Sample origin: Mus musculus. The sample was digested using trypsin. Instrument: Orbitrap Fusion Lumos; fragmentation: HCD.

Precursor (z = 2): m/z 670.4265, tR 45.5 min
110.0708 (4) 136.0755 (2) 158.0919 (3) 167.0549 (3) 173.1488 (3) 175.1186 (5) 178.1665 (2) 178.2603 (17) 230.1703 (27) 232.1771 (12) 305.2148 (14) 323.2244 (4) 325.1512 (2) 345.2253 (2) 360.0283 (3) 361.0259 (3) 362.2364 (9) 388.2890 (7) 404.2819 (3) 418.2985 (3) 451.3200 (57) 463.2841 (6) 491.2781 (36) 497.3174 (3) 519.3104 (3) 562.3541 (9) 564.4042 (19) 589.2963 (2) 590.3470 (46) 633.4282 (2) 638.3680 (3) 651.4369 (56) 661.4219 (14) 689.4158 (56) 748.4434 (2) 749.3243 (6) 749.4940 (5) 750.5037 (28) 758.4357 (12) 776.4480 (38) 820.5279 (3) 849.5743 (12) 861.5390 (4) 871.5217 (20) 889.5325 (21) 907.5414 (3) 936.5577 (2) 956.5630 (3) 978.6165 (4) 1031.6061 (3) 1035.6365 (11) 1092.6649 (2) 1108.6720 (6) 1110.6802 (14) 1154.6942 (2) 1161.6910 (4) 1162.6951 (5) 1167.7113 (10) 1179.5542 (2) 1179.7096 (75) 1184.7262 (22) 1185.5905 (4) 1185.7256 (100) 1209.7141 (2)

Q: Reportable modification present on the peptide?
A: Yes, this peptide has a TMTpro tag on the N-terminus and a TMTpro tag on K7.

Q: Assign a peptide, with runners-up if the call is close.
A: (+304.21)-GEVVSIK(+304.21)
Estimated probability: 0.99

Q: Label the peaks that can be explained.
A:
m/z 305.2148: cleaved tag
m/z 362.2364: b1
m/z 451.3200: y1
m/z 463.2841: a2
m/z 491.2781: b2
m/z 562.3541: a3
m/z 564.4042: y2
m/z 590.3470: b3
m/z 633.4282: y3-H2O
m/z 651.4369: y3
m/z 661.4219: precursor-H2O 2+
m/z 689.4158: b4
m/z 750.5037: y4
m/z 758.4357: b5-H2O
m/z 776.4480: b5
m/z 849.5743: y5
m/z 861.5390: a6
m/z 871.5217: b6-H2O
m/z 889.5325: b6
m/z 978.6165: y6

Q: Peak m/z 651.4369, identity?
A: The m/z 651.4369 peak is y3, meaning the last 3 residues (SIK), charge 1+.

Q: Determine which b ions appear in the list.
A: b1, b2, b3, b4, b5 and b6.

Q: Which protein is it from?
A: Titin (Ttn, A2ASS6), residues 32831 to 32837.